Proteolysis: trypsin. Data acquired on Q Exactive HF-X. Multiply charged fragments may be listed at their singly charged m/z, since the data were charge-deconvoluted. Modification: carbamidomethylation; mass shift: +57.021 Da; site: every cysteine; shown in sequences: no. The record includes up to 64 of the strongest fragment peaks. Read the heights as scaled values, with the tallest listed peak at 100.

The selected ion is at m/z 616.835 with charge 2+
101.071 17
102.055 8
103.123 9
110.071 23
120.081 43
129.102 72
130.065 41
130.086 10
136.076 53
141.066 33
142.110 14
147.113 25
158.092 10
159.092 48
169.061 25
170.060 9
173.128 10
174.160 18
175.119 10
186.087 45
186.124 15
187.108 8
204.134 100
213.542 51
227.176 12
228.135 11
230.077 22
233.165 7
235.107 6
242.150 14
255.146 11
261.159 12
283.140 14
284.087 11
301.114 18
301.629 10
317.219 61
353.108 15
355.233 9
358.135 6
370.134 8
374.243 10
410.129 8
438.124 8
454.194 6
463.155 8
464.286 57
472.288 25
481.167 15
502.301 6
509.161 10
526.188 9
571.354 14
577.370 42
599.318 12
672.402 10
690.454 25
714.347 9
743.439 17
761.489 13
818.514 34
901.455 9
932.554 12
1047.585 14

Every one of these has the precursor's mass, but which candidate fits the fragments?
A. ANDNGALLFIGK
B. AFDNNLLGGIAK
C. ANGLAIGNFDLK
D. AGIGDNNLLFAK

Which one? A, ANDNGALLFIGK. Matched b and y ions per candidate: 12 for A, 1 for B, 3 for C and 2 for D.

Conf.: secure, 99%
Ion assignments: {"204.13": "y2", "129.10": "y1-H2O", "317.22": "y3", "464.29": "y4", "186.09": "b2", "120.08": "imm. F", "577.37": "y5", "818.51": "y8", "147.11": "y1", "690.45": "y6", "169.06": "b2-NH3", "230.08": "internal-ND", "301.11": "b3", "186.12": "y2-H2O", "1047.59": "y10", "242.15": "internal-GAL", "761.49": "y7", "227.18": "internal-LL", "932.55": "y9", "261.16": "internal-LF", "284.09": "b3-NH3", "158.09": "a2", "374.24": "internal-LLF", "130.09": "y1-NH3", "526.19": "b6-NH3", "355.23": "internal-GALL", "187.11": "y2-NH3", "233.17": "internal-LF-CO", "358.14": "internal-DNGA"}